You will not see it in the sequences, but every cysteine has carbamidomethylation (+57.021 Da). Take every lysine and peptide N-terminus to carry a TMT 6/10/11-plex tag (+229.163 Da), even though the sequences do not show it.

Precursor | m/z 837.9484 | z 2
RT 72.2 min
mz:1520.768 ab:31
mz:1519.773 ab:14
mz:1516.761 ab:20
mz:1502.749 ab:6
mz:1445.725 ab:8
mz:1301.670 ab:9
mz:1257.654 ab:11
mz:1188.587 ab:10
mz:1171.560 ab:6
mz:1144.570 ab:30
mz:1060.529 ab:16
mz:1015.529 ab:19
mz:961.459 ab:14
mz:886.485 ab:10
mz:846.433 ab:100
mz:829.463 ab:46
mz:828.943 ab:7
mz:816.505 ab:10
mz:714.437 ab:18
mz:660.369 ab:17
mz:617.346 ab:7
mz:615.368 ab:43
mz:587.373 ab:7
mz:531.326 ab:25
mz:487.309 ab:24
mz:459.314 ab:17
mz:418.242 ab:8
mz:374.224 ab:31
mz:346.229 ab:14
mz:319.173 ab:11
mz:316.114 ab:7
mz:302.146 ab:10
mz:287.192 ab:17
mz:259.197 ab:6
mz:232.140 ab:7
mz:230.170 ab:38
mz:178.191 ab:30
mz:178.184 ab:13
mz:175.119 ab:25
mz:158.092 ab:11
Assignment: GSIQVDGEELVSGR
Reliability: 99%
Mods: only the fixed ones
Elemental formula: C67[13C]4H120N19[15N]O26
Calculated mass: 1673.8787 Da
Precursor mass error: +2.1 ppm
Explained intensity: 82%
Bond coverage: 13 of 13
Taxon: Homo sapiens
Measured neutral mass: 1673.882 Da
Stretches of unproven order: none
Ion assignments:
mz:1520.768 ab:31 "?"
mz:1519.773 ab:14 "?"
mz:1516.761 ab:20 "?"
mz:1502.749 ab:6 "?"
mz:1445.725 ab:8 "?"
mz:1301.670 ab:9 "y12"
mz:1257.654 ab:11 "b10"
mz:1188.587 ab:10 "y11"
mz:1171.560 ab:6 "y11-NH3"
mz:1144.570 ab:30 "b9"
mz:1060.529 ab:16 "y10"
mz:1015.529 ab:19 "b8"
mz:961.459 ab:14 "y9"
mz:886.485 ab:10 "b7"
mz:846.433 ab:100 "y8"
mz:829.463 ab:46 "b6"
mz:828.943 ab:7 "prec-H2O++"
mz:816.505 ab:10 "?"
mz:714.437 ab:18 "b5"
mz:660.369 ab:17 "y6"
mz:617.346 ab:7 "?"
mz:615.368 ab:43 "b4"
mz:587.373 ab:7 "a4"
mz:531.326 ab:25 "y5"
mz:487.309 ab:24 "b3"
mz:459.314 ab:17 "a3"
mz:418.242 ab:8 "y4"
mz:374.224 ab:31 "b2"
mz:346.229 ab:14 "a2"
mz:319.173 ab:11 "y3"
mz:316.114 ab:7 "internal GEE"
mz:302.146 ab:10 "y3-NH3"
mz:287.192 ab:17 "b1"
mz:259.197 ab:6 "a1"
mz:232.140 ab:7 "y2"
mz:230.170 ab:38 "tag ion"
mz:178.191 ab:30 "?"
mz:178.184 ab:13 "?"
mz:175.119 ab:25 "y1"
mz:158.092 ab:11 "y1-NH3"

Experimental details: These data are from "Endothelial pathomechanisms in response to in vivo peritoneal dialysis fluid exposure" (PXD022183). Biological source: Homo sapiens. The study examines how exposure to conventional glucose-based peritoneal dialysis fluid changes the proteome of peritoneal vascular endothelium. Omental arterioles were micro-dissected from biopsies of children on peritoneal dialysis and of age-matched controls with normal renal function, then compared by TMT multiplexed proteomics; a parallel in vitro endothelial cell model tested dialysis fluid with and without alanyl-glutamine. The protease here was trypsin. The fragmentation method was HCD, and the measurements were made on Q Exactive.